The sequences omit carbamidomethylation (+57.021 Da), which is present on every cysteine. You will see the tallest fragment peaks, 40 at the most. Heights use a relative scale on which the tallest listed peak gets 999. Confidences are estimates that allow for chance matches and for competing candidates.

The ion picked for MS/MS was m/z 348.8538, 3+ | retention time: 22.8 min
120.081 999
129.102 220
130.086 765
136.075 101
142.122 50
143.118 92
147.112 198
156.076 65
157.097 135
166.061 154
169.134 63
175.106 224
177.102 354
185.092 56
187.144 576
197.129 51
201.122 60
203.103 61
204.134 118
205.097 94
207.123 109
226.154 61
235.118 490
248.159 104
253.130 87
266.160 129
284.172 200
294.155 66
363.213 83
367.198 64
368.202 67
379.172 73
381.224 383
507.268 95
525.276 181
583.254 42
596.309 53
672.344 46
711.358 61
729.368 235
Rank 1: TTIGFGSPHK, 0.99
Mods: none | Intensity explained: 72% | Bond coverage: 7 of 9 | From protein: Transketolase (tktA, B4EUH6) | Location: 245-254 | Measured neutral mass: 1043.540 Da | Residues the ladder does not order: G6-S7
Peak identities:
  120.081 imm(F)
  129.102 y1-H2O
  130.086 y1-NH3
  147.112 y1
  175.106 a2
  177.102 internal GF-CO
  185.092 b2-H2O
  203.103 b2
  205.097 internal GF
  207.123 internal PH-CO
  235.118 internal PH
  266.160 y2-H2O
  284.172 y2
  363.213 y3-H2O
  379.172 internal GSPH
  381.224 y3
  507.268 y5-H2O
  525.276 y5
  672.344 y6
  711.358 y7-H2O
  729.368 y7

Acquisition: Species listed for the study: Candida albicans and Proteus mirabilis HI4320. Experimental condition: strain: HI4320; medium: KBM cell culture medium; treatment: none (unconditioned medium); time: 5 h. The protein sample was treated with trypsin for digestion. MS used: Q Exactive HF.